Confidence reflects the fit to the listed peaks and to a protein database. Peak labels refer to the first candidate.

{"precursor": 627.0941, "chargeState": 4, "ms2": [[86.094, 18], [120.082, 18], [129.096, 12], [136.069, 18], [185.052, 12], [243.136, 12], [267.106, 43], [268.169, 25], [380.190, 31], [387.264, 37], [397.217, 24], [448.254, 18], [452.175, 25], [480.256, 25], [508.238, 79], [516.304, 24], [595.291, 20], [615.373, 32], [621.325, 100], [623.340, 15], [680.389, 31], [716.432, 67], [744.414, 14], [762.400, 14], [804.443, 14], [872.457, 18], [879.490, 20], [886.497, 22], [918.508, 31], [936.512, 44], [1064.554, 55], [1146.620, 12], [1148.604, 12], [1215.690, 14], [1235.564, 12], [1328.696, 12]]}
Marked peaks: 387.264 y3; 516.304 y4; 615.373 y5; 716.432 y6; 879.490 y7; 936.512 y8; 1064.554 y9; 267.106 b2; 380.190 b3; 508.238 b4; 621.325 b5; 872.457 b8; 1328.696 b12; 918.508 y8-H2O; 86.094 immonium L/I
Putative peptide: [Acetyl]-SHIQIPPGLTELLQGYTVEVLR [0.99]
Modifications: acetylation on the N-terminus
Calculated monoisotopic mass: 2504.3639 Da
Error: -6.6 ppm
Share of listed intensity explained: 62%
Organism: Homo sapiens
Residues the ladder does not order: S1-H2, P6-G8, L9-L12, V20-R22

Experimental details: The material is from Homo sapiens. Proteolysis was carried out with trypsin. Instrument of acquisition: TripleTOF 5600.